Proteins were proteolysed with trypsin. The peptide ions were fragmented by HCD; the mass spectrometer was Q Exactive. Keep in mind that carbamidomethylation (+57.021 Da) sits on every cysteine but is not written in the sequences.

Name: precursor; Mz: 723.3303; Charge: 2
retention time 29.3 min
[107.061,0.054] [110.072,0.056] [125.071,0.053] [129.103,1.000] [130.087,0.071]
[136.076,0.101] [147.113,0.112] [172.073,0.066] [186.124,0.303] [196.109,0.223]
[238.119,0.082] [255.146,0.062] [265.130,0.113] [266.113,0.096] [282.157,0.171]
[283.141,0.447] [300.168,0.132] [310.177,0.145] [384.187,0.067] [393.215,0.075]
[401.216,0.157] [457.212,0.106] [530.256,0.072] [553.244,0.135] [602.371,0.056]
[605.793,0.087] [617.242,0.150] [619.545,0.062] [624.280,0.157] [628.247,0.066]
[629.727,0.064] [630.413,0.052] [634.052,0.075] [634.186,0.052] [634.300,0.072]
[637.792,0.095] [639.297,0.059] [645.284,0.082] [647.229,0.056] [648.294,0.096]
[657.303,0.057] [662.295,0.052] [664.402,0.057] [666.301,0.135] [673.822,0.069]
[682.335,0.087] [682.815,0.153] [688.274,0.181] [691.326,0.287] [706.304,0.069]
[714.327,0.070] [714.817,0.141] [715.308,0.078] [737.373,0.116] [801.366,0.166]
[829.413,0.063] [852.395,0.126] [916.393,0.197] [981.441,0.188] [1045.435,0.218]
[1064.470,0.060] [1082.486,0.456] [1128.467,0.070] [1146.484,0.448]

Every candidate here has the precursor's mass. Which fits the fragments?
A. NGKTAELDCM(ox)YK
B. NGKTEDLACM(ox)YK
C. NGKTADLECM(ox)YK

Choose B, NGKTEDLACM(ox)YK. Matches among the b and y ions: 12 for A, 17 for B and 12 for C.

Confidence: probable, 90%
Annotation: y1 = 147.113; y2 = 310.177; y3 = 457.212; y4 = 617.242; y5 = 688.274; y6 = 801.366; y7 = 916.393; y8 = 1045.435; y9 = 1146.484; y10++ = 637.792; y11++ = 666.301; b2 = 172.073; b3 = 300.168; b4 = 401.216; b5 = 530.256; b6 = 645.284; b8 = 829.413; y1-H2O = 129.103; y1-NH3 = 130.087; y3-CH4SO = 393.215; y4-CH4SO = 553.244; y5-CH4SO = 624.280; y7-CH4SO = 852.395; y8-CH4SO = 981.441; y9-CH4SO = 1082.486; y9-H2O = 1128.467; y10-CH4SO++ = 605.793; y11-CH4SO++ = 634.300; y11-H2O++ = 657.303; b3-H2O = 282.157; b3-NH3 = 283.141; b4-NH3 = 384.187; parent-CH4SO++ = 691.326; parent-H2O++ = 714.327; parent-NH3++ = 714.817; GK internal = 186.124; imm Y = 136.076